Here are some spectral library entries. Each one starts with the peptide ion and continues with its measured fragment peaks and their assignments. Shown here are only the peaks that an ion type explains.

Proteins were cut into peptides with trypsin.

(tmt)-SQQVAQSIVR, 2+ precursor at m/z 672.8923
158.091 35 <y1-NH3>, 175.118 100 <y1>, 198.085 9 <internal QS-H2O>, 216.097 10 <internal QS>, 289.207 10 <a1>, 317.199 19 <b1>, 445.260 6 <b2>, 545.323 9 <a3>, 573.320 42 <b3>, 602.361 9 <y5>,
663.888 12 <precursor-H2O++>, 664.384 20 <precursor-NH3++>, 743.418 38 <b5>, 772.475 8 <y7>, 843.486 19 <a6>, 871.480 27 <b6>, 900.524 25 <y8>, 940.494 14 <b7-H2O>, 958.512 14 <b7>, 1028.579 16 <y9>,
1071.598 12 <b8>, 1170.651 12 <b9>
Reliability: 99%